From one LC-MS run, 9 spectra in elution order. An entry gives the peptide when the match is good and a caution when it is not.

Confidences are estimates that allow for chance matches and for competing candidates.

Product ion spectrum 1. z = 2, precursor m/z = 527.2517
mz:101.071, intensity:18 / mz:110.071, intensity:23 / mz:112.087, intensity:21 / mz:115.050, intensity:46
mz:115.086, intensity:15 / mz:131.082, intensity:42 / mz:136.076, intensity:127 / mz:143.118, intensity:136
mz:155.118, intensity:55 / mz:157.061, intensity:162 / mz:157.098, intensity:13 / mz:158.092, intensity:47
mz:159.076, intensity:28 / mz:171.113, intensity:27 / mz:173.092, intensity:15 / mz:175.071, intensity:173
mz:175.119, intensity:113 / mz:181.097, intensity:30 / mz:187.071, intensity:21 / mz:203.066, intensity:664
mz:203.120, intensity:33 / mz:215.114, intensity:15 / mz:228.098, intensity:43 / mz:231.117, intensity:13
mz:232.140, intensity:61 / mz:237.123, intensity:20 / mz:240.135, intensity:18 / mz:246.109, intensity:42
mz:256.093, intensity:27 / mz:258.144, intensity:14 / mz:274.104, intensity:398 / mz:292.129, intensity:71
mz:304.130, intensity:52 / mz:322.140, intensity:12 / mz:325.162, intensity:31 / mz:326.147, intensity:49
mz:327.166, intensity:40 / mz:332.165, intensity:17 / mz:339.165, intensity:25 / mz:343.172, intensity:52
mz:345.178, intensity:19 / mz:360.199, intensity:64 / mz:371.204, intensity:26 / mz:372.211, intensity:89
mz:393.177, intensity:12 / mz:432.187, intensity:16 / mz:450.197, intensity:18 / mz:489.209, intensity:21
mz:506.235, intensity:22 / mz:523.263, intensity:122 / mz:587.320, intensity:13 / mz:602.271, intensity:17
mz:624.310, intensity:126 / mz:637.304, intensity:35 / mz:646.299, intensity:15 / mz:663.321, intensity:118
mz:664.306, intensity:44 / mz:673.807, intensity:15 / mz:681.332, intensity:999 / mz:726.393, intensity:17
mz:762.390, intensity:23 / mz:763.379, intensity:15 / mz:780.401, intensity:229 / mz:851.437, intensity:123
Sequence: SDAVGTYQGR (firm, 99%)
Theoretical neutral mass: 1052.4887 Da
Intensity explained: 82%
Annotation: 681.33 -> y6, 203.07 -> b2, 274.10 -> b3, 780.40 -> y7, 175.07 -> a2, 143.12 -> int AV-CO, 136.08 -> immonium Y, 624.31 -> y5, 851.44 -> y8, 523.26 -> y4, 663.32 -> y6-H2O, 175.12 -> y1, 292.13 -> int YQ, 360.20 -> y3, 232.14 -> y2, 343.17 -> y3-NH3, 304.13 -> int GTY-H2O, 158.09 -> y1-NH3, 664.31 -> y6-NH3, 131.08 -> int GT-CO, 246.11 -> a3, 159.08 -> int GT, 171.11 -> int AV, 256.09 -> b3-H2O, 762.39 -> y7-H2O, 506.24 -> y4-NH3, 187.07 -> int DA, 112.09 -> immonium R-NH3, 240.14 -> int VGT-H2O, 101.07 -> immonium Q, 450.20 -> int GTYQ, 332.17 -> y6-H2O++, 763.38 -> y7-NH3, 215.11 -> y2-NH3, 258.14 -> int VGT, 157.10 -> int VG, 393.18 -> int TYQ, 322.14 -> int GTY

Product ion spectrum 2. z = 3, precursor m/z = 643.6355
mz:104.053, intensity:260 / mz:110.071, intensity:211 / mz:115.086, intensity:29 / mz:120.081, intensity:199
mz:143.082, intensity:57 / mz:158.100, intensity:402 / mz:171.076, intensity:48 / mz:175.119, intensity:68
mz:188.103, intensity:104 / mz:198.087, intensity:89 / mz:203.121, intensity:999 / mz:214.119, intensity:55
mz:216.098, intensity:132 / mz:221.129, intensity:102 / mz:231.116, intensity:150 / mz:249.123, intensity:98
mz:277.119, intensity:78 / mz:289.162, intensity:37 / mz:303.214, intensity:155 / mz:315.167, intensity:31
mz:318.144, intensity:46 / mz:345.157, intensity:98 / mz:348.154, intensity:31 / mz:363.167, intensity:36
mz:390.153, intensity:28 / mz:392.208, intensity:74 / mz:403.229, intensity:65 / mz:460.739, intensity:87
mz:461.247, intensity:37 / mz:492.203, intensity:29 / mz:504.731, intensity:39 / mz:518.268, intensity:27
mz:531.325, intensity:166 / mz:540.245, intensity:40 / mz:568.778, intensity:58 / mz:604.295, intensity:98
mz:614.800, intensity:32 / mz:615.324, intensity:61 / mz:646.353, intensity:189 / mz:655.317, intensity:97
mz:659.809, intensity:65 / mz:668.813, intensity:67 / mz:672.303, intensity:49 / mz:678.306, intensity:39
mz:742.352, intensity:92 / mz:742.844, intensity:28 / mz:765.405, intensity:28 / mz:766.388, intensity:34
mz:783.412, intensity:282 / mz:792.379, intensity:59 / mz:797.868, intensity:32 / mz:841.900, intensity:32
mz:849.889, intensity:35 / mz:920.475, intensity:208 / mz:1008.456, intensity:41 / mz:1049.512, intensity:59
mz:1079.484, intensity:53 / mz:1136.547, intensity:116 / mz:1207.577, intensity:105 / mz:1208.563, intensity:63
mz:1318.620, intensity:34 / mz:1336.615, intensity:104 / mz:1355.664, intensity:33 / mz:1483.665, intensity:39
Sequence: unknown

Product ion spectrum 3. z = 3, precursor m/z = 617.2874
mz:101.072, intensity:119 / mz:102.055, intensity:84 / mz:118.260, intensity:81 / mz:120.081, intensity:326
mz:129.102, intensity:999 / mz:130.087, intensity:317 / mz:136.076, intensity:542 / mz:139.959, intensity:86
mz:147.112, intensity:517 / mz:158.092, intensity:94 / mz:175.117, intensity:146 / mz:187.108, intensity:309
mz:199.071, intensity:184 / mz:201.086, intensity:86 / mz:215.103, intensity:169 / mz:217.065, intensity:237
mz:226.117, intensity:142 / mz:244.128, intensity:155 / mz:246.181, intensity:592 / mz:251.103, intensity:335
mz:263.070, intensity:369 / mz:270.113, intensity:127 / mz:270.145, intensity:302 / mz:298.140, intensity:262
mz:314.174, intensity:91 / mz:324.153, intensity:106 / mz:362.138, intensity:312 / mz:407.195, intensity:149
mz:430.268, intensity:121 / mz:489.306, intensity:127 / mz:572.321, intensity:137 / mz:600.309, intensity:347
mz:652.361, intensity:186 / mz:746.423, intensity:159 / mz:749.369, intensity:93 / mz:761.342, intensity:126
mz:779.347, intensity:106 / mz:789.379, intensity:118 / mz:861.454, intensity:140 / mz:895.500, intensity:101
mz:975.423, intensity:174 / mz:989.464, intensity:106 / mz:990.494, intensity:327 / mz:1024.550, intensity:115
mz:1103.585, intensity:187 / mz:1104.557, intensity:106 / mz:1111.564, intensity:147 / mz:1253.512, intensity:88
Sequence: M[Oxidation]DVVDYSEDKYKDVK (firm, 99%)
Theoretical neutral mass: 1848.8451 Da
Intensity explained: 50%
Annotation: 129.10 -> y1-H2O, 246.18 -> y2, 136.08 -> immonium Y, 147.11 -> y1, 263.07 -> b2, 130.09 -> y1-NH3, 362.14 -> b3, 298.14 -> b3-CH4SO, 652.36 -> y5, 199.07 -> b2-CH4SO, 407.20 -> int DKY, 1111.56 -> y9, 489.31 -> y4, 1024.55 -> y8, 895.50 -> y7, 314.17 -> int DVV, 102.06 -> immonium E

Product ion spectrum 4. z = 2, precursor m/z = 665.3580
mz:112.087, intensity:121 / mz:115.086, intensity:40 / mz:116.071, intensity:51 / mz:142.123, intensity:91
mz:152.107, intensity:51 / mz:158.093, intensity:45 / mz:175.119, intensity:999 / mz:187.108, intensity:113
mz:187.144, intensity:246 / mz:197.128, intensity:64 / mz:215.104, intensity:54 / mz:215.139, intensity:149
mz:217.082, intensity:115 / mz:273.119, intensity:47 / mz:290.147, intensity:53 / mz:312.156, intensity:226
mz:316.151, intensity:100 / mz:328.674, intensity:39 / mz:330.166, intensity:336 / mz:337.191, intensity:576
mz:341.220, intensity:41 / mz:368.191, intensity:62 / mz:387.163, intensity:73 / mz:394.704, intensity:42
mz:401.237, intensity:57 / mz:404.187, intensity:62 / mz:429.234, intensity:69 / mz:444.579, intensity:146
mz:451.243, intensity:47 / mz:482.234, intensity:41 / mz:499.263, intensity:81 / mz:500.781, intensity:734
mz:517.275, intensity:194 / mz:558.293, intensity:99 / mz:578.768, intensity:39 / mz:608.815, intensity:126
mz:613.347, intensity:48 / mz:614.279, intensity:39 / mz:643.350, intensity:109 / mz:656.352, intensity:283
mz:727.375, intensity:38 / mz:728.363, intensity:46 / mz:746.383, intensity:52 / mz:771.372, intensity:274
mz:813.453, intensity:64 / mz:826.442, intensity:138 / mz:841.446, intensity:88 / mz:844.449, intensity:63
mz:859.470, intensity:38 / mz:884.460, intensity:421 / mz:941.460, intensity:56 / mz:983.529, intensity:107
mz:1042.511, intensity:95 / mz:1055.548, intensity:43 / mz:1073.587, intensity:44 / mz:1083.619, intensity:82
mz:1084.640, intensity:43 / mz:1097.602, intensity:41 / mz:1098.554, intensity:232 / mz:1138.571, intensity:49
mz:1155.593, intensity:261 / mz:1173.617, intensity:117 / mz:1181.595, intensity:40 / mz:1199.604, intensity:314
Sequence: ITDVLDRLNDR (firm, 99%)
Theoretical neutral mass: 1328.7048 Da
Intensity explained: 79%
Annotation: 175.12 -> y1, 500.78 -> y8++, 337.19 -> y5++, 884.46 -> y7-NH3, 330.17 -> b3, 1199.60 -> y10-NH3, 656.35 -> precursor-H2O++, 771.37 -> y6-NH3, 1155.59 -> b10, 187.14 -> a2, 1098.55 -> y9-NH3, 312.16 -> b3-H2O, 517.28 -> y4, 215.14 -> b2, 608.82 -> y10++, 112.09 -> immonium R-NH3, 217.08 -> int TD, 187.11 -> int DV-CO, 983.53 -> y8-NH3, 316.15 -> int TDV, 558.29 -> y9++, 499.26 -> y4-H2O, 387.16 -> y3-NH3, 429.23 -> b4, 197.13 -> b2-H2O, 813.45 -> b7, 404.19 -> y3, 401.24 -> a4, 215.10 -> int DV, 290.15 -> y2, 1138.57 -> b10-NH3, 273.12 -> y2-NH3, 451.24 -> y7++, 158.09 -> y1-NH3, 394.70 -> y6++, 328.67 -> y5-NH3++

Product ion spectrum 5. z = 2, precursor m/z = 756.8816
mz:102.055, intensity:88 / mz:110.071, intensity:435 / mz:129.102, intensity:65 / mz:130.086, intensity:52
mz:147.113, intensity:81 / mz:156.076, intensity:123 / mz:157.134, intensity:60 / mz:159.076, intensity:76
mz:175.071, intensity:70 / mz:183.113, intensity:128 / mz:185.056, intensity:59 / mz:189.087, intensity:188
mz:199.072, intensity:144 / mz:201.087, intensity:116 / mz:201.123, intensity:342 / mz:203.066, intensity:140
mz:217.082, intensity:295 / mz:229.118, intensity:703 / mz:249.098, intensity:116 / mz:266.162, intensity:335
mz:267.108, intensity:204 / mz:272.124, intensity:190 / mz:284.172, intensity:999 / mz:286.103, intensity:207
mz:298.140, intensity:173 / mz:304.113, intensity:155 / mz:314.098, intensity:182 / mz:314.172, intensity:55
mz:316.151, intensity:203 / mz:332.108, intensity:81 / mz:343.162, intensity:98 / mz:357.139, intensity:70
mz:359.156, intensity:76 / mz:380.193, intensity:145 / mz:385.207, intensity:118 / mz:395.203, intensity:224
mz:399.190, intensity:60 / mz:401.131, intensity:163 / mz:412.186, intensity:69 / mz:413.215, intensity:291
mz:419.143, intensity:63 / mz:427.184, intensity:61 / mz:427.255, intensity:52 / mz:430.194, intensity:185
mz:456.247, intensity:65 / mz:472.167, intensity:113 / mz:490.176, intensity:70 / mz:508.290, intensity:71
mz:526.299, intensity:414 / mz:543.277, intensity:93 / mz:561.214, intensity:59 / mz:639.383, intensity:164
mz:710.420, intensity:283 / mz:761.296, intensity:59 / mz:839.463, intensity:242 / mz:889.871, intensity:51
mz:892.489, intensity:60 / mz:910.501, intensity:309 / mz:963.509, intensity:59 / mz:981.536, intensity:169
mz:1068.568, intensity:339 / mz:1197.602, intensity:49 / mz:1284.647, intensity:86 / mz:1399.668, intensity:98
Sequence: IDSESAAEAILEHK (firm, 99%)
Theoretical neutral mass: 1511.7468 Da
Intensity explained: 87%
Annotation: 284.17 -> y2, 229.12 -> b2, 110.07 -> immonium H, 526.30 -> y4, 201.12 -> a2, 1068.57 -> y10, 266.16 -> y2-H2O, 910.50 -> y8, 217.08 -> int SE, 413.22 -> y3, 710.42 -> y6, 839.46 -> y7, 395.20 -> y3-H2O, 286.10 -> int SES-H2O, 267.11 -> int EH, 316.15 -> b3, 272.12 -> int AAE, 189.09 -> int SE-CO, 314.10 -> int DSE-H2O, 298.14 -> b3-H2O, 981.54 -> y9, 639.38 -> y5, 304.11 -> int SES, 380.19 -> int LEH, 199.07 -> int SE-H2O, 203.07 -> int DS, 385.21 -> int AEAI, 249.10 -> int EH-H2O, 201.09 -> int AE, 1399.67 -> y13, 343.16 -> int AAEA, 102.06 -> immonium E, 1284.65 -> y12, 147.11 -> y1, 332.11 -> int DSE, 359.16 -> int ESAA, 159.08 -> int SA, 508.29 -> y4-H2O, 175.07 -> int DS-CO, 129.10 -> y1-H2O, 419.14 -> int DSES, 427.18 -> b4-H2O, 892.49 -> y8-H2O, 185.06 -> int DS-H2O, 314.17 -> int EAI, 427.26 -> int EAIL, 130.09 -> y1-NH3, 1197.60 -> y11

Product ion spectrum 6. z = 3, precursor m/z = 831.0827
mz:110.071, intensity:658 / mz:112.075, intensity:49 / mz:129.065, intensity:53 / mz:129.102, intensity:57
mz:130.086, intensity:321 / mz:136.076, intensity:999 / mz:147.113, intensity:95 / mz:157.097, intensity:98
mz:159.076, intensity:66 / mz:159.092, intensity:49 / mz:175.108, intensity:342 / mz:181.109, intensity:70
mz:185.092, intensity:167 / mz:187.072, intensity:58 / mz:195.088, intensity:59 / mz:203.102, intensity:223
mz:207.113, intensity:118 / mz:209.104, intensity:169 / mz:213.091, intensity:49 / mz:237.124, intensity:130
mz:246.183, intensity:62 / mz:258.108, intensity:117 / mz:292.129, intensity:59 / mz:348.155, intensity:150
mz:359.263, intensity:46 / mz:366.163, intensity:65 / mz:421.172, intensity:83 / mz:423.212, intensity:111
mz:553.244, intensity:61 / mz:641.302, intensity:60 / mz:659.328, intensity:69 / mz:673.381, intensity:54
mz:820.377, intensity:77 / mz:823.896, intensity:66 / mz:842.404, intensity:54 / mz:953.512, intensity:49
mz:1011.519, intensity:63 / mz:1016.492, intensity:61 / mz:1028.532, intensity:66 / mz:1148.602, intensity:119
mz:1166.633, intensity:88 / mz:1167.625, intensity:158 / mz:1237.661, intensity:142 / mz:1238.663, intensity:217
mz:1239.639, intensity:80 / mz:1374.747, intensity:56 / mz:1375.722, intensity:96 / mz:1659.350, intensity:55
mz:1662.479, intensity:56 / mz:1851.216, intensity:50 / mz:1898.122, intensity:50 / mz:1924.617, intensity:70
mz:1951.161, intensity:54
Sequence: TTYAGAETGHQLLHTMYEQLVK (good, 90%)
Theoretical neutral mass: 2490.2213 Da
Intensity explained: 58%
Annotation: 136.08 -> immonium Y, 110.07 -> immonium H, 175.11 -> a2, 130.09 -> y1-NH3, 203.10 -> b2, 185.09 -> b2-H2O, 348.16 -> b3-H2O, 258.11 -> int EQ, 147.11 -> y1, 421.17 -> int YEQ, 159.08 -> int TG, 366.16 -> b3, 1011.52 -> y8, 246.18 -> y2, 195.09 -> int GH, 292.13 -> int YAG, 129.10 -> y1-H2O, 1374.75 -> y11, 129.07 -> int AG, 359.26 -> y3

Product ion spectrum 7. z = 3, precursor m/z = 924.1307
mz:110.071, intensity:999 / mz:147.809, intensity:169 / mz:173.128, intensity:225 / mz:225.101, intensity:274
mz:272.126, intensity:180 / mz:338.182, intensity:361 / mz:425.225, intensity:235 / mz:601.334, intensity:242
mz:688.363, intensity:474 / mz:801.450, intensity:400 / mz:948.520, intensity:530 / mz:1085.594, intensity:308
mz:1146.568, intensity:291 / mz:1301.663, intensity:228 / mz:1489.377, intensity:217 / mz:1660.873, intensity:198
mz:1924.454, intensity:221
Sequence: TVHSLAEALTNFDASQHFISPESLR (good, 90%)
Theoretical neutral mass: 2769.3722 Da
Intensity explained: 72%
Annotation: 110.07 -> immonium H, 948.52 -> y8, 688.36 -> y6, 801.45 -> y7, 338.18 -> b3, 1085.59 -> y9, 225.10 -> int HS, 601.33 -> y5, 173.13 -> a2, 272.13 -> int AEA

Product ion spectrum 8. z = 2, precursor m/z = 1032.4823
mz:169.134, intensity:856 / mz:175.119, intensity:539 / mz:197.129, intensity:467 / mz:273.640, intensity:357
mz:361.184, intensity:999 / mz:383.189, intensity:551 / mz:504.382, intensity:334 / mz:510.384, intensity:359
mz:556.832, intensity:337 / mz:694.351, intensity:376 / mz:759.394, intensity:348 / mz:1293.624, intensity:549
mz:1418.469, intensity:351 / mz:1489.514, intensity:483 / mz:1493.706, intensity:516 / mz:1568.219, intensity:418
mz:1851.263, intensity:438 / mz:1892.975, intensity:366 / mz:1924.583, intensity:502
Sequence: GMPVADAEEYLEAVIDGER (good, 90%)
Theoretical neutral mass: 2062.9517 Da
Intensity explained: 38%
Annotation: 361.18 -> y3, 383.19 -> int PVAD, 1293.62 -> y11, 175.12 -> y1, 1493.71 -> y13, 759.39 -> y7

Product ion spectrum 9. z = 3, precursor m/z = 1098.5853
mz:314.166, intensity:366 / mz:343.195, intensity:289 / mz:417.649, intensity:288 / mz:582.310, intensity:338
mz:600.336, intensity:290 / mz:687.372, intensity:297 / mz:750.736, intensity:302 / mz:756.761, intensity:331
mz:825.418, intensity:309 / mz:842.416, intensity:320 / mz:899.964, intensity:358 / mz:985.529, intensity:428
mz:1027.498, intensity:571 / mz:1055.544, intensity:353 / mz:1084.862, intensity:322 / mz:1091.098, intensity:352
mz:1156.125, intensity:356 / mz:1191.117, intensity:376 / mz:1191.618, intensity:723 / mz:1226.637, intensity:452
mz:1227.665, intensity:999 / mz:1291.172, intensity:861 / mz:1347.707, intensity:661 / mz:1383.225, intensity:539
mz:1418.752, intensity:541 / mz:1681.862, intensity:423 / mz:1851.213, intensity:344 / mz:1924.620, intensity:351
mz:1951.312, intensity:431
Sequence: SGTVLAALEAAEAAAVAVLVSESRPGGEGVGVAER (good, 90%)
Theoretical neutral mass: 3292.7263 Da
Intensity explained: 48%
Annotation: 1291.17 -> y27++, 1191.62 -> y25++ isotope, 1347.71 -> y28++, 1027.50 -> y11, 1418.75 -> y30++, 1383.23 -> y29++, 1226.64 -> y26++, 1681.86 -> y17-NH3, 1191.12 -> y25++, 1091.10 -> y23++, 687.37 -> y7, 600.34 -> b7

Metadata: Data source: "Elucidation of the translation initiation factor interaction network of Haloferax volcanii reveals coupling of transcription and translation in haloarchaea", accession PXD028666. The sample derives from Haloferax volcanii. Nickel-chelating Sepharose affinity eluates dialyzed, trypsin digested, C18 desalted; nanoLC on 50 cm C18 column, Orbitrap Velos Pro, data-dependent CID or HCD MS/MS; Proteome Discoverer SEQUEST search. Sample details: material: cytoplasmic extract, nickel affinity eluate; extract: His6-tag co-affinity isolation, tryptic digest. Proteins were cut into peptides with trypsin. Measured on LTQ Orbitrap Velos (HCD).